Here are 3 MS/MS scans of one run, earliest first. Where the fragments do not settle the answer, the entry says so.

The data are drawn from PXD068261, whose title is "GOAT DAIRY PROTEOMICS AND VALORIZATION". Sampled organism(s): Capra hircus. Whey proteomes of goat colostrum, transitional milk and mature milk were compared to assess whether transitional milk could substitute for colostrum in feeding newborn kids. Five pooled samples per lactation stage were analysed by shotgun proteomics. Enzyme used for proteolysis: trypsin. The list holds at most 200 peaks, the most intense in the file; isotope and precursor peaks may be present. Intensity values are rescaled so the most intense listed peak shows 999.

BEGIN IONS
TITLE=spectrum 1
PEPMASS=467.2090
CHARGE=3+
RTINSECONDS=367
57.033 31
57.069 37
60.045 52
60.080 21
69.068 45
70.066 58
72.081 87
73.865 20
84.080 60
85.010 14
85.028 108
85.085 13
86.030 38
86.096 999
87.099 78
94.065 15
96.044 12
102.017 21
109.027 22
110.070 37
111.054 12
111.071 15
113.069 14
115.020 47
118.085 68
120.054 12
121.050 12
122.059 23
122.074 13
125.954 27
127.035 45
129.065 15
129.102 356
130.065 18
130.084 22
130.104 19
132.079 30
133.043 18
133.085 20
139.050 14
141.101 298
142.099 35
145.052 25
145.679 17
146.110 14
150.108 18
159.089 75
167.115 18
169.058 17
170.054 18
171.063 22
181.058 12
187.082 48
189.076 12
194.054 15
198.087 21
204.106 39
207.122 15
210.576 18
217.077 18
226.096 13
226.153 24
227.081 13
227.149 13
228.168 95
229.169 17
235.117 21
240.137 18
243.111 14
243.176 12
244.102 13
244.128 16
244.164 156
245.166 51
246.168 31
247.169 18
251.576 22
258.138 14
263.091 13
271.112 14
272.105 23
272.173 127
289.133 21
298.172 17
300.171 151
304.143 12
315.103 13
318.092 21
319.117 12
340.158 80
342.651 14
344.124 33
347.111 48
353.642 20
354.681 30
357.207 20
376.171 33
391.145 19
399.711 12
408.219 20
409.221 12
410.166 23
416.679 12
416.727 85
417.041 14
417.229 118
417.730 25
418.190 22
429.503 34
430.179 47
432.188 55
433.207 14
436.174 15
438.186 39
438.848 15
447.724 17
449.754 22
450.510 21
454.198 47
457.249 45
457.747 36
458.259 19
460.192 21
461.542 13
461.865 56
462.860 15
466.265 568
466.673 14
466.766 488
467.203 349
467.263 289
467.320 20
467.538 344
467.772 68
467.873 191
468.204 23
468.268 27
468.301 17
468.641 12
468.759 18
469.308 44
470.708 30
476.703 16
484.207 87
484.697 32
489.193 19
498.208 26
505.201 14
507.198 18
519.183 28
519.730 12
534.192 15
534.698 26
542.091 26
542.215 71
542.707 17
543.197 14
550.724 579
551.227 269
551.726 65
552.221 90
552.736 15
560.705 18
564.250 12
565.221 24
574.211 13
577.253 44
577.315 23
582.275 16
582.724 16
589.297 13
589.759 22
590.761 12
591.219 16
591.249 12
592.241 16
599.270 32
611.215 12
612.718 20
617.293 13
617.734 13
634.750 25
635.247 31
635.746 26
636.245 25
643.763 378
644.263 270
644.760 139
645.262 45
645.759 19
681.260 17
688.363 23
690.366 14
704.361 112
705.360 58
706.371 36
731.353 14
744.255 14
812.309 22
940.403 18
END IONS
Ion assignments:
y2 +HS	243.11
y2++	122.06
y3 +P	340.16
y4 +N	454.20
y7 +DDQ	812.31
y8 +K	940.40
y8++	470.71
y9++ +C(+57.02)	550.72
y10++ +W	643.76
b2 +IW	300.17
b3 +C(+57.02)	460.19
y5-H2O	564.25
y9-NH3++	542.22
y10-H2O++	634.75
y10-NH3++	635.25
a2	272.17
parent+++	467.20
internal-PH-CO	207.12
internal-PH	235.12
internal-KD	244.13
internal-C(+57.02)K	289.13
internal-C(+57.02)KDD	519.18
S immonium	60.05
P immonium	70.07
K-NH3 immonium	84.08
L/I immonium	86.10
H immonium	110.07
C(cam) immonium	133.04
W immonium	159.09
K-NH3 immonium isotope	85.09
L/I immonium isotope	87.10
parent+++ isotope	467.54
parent+++ 2nd isotope	467.87
parent+++ 3rd isotope	468.20
y9++ isotope	551.23
y9++ 2nd isotope	551.73
y10-NH3++ isotope	635.75
y10-NH3++ 2nd isotope	636.25
y10++ isotope	644.26
y10++ 2nd isotope	644.76
y10++ 3rd isotope	645.26
Peptide: IWC(+57.02)KDDQNPHS
Confidence in the match: almost certain, 99%
Molecular formula: C59H86N18O20S; Monoisotopic mass: 1398.5986 Da

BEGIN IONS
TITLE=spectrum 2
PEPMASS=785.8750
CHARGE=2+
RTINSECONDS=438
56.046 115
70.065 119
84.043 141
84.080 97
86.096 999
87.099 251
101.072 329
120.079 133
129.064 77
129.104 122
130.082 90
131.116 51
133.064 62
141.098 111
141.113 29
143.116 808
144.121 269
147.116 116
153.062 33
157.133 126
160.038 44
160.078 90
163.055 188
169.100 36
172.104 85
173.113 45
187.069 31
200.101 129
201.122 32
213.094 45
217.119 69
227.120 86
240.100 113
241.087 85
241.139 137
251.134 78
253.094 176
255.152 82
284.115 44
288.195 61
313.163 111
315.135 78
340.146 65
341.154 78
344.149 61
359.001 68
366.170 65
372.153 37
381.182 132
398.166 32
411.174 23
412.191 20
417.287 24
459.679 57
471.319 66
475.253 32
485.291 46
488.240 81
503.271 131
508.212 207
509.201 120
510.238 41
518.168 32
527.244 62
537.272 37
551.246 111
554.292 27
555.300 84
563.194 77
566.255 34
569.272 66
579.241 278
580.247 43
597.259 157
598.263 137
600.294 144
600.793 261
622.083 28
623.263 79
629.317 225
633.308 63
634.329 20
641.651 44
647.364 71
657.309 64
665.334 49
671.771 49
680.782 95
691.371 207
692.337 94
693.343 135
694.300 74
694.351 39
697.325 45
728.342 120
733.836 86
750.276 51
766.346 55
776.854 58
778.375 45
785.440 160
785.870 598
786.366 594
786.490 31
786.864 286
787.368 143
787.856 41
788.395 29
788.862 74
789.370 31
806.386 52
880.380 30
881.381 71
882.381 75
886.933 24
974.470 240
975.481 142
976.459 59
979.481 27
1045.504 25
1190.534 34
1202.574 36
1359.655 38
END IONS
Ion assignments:
y2 +GH	213.09
y4 +PA	381.18
y7 +PGR	691.37
y8 +D	806.39
y10 +PA	974.47
y11 +A	1045.50
y13++ +PG	600.29
y15++ +GG	657.31
y17++ +AA	728.34
b2 +DA	187.07
b4 +AG	315.14
b5 +G	372.15
b8 +PGA	597.26
b9 +P	694.30
b11 +AD	880.38
b14 +PGR	1190.53
b3-H2O	240.10
b7-H2O	508.21
b8-H2O	579.24
parent-H2O++	776.85
parent++	785.87
P immonium	70.07
b8-H2O isotope	580.25
parent++ isotope	786.37
parent++ 2nd isotope	786.86
parent++ 3rd isotope	787.37
y10 isotope	975.48
Peptide: DAAGGPGAPADPGRPAGH
Confidence in the match: more likely than not, 70%
Runners-up: none of these - less likely, 30%

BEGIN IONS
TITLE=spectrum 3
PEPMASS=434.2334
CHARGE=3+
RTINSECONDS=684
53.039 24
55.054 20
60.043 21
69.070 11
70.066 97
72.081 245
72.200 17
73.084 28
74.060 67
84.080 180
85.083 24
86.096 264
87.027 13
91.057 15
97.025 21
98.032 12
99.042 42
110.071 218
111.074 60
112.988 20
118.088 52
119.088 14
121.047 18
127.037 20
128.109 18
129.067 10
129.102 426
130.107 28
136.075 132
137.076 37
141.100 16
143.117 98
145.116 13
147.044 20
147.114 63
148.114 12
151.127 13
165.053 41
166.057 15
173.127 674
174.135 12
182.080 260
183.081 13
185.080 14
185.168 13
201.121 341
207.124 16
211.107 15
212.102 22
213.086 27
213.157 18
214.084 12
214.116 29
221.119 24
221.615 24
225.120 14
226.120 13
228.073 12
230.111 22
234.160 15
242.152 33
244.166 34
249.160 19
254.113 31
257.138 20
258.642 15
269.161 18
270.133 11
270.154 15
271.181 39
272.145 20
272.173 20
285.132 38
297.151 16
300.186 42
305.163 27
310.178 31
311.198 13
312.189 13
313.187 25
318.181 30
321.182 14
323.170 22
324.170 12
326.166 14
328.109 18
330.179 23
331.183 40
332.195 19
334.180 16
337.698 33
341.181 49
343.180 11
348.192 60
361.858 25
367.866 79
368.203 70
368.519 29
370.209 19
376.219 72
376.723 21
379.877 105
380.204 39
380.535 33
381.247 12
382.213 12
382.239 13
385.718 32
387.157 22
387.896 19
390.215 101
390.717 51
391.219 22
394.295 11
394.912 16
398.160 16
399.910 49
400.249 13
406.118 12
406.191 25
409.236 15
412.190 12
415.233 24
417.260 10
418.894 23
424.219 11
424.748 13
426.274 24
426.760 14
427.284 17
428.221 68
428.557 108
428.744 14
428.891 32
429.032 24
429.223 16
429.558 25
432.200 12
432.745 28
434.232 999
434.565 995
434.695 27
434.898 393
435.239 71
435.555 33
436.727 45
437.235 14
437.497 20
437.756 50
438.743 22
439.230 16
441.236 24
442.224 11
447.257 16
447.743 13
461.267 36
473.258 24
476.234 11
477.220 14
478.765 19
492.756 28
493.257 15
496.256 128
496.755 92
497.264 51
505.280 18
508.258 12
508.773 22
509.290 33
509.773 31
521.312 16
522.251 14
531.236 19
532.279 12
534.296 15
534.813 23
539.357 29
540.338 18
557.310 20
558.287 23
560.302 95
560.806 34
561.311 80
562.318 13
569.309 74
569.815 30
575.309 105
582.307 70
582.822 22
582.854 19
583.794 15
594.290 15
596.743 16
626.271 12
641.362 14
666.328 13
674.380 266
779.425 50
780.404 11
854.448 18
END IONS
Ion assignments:
y1 +Y	182.08
y2 +K	310.18
y4 +PD	522.25
y9++	508.77
y10++ +F	582.31
b2 +HF	285.13
b3 +R	441.24
b3++	221.12
b5++ +PA	305.16
b7 +GL	779.43
b7++	390.22
b8++ +P	438.74
b9++ +D	496.26
b10++ +K	560.30
a2	257.14
parent-H2O+++	428.22
parent-NH3+++	428.56
internal-LPD	326.17
internal-PDK	341.18
P immonium	70.07
K-NH3 immonium	84.08
L/I immonium	86.10
H immonium	110.07
Y immonium	136.08
K-NH3 immonium isotope	85.08
b7++ isotope	390.72
b7++ 2nd isotope	391.22
parent-NH3+++ isotope	428.89
parent-NH3+++ 2nd isotope	429.22
b9++ isotope	496.76
b10++ isotope	560.81
Peptide: HFRPAGLPDKY
Confidence in the match: almost certain, 99%
Molecular formula: C61H89N17O15; Monoisotopic mass: 1299.6724 Da